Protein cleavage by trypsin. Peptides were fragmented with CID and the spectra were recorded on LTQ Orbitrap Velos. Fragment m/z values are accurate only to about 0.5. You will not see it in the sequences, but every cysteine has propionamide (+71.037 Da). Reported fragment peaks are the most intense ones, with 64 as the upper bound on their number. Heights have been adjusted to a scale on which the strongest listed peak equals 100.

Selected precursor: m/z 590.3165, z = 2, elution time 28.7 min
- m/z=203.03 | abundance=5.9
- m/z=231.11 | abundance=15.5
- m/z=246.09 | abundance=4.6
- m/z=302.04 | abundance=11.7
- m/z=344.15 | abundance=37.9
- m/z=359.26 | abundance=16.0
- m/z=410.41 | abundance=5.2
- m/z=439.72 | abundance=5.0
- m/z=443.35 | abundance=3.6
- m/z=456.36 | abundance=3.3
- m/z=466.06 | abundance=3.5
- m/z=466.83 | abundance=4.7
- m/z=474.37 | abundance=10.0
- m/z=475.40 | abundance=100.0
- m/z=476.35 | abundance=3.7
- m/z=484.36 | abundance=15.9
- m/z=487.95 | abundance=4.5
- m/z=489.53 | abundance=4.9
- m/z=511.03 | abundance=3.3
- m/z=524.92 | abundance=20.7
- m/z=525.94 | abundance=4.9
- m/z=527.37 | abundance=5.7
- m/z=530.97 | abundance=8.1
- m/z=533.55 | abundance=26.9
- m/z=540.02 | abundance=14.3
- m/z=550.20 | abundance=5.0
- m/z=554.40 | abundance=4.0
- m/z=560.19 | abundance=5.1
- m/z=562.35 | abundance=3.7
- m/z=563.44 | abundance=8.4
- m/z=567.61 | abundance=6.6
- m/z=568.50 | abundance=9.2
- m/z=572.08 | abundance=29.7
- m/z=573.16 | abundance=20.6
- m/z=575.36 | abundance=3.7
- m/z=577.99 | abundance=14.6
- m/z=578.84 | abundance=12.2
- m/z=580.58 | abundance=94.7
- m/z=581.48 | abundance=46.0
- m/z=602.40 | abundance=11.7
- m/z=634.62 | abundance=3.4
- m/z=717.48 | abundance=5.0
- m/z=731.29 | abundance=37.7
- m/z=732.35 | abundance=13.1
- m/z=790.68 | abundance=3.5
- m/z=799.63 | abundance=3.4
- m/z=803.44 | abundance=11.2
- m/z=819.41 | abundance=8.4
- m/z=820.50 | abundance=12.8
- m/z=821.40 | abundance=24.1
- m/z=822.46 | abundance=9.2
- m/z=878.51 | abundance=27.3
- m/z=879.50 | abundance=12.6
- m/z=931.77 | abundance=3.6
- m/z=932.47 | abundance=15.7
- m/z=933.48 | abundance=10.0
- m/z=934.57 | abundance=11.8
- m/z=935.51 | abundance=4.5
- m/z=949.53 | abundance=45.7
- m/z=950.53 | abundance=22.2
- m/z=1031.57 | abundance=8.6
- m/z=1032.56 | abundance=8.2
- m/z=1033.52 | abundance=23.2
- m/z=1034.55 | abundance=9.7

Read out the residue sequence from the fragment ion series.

Converting the precursor at m/z 590.3165 (2+) to neutral mass gives 1178.618 Da.

Take water plus a proton (19.018) as the start and read the y series from the C-terminus:
y2 246.09: +227.07 = a gap that may be A + R, or K/Q + V, or L/I + N (this step gives no order)
y3 359.26: +113.17 = L/I
y4 474.37: +115.11 = D
y5 602.40: +128.03 = K/Q
y6 731.29: +128.89 = E
y7 878.51: +147.22 = F
y8 949.53: +71.02 = A
Intact peptide (MH+) less the final y ion: 230.10 = a gap that may be D + D, or E + T, or M + V (this step gives no order)

b series, N-terminal end first, starting from the mass of a proton (1.007):
b2 231.11: +230.10 = a gap that may be D + D, or E + T, or M + V (this step gives no order)
b3 302.04: +70.93 = A
b ion 821.40: +519.36 = an open gap
b ion 934.57: +113.17 = L/I
b ion 1033.52: +98.95 = V
Last b ion to MH+ minus water: 128.10 = K/Q

Together the steps give <gap 230.10>AFE(K/Q)DLV(K/Q), with each open stretch written as its mass. L = Leu or Ile.

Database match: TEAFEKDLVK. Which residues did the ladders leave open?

TE weighs 230.090, for the gap of 230.10.
The whole peptide comes to 1178.618 Da, against 1178.618 measured.

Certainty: confident, 99%
Peak annotations: y2 (246.09); y3 (359.26); y4 (474.37); y5 (602.40); y6 (731.29); y7 (878.51); y7^2 (439.72); y8 (949.53); y8^2 (475.40); y9^2 (540.02); b2 (231.11); b3 (302.04); b7 (821.40); b8 (934.57); b9 (1033.52); y4-H2O (456.36); y8-NH3 (932.47); y9-H2O^2 (530.97); b5-H2O (560.19); b7-H2O (803.44); a2 (203.03); a5 (550.20); y6 13C (732.35); b7 13C (822.46); y7 13C (879.50); y8-NH3 13C (933.48); b8 13C (935.51); y8 13C (950.53); b9 13C (1034.55)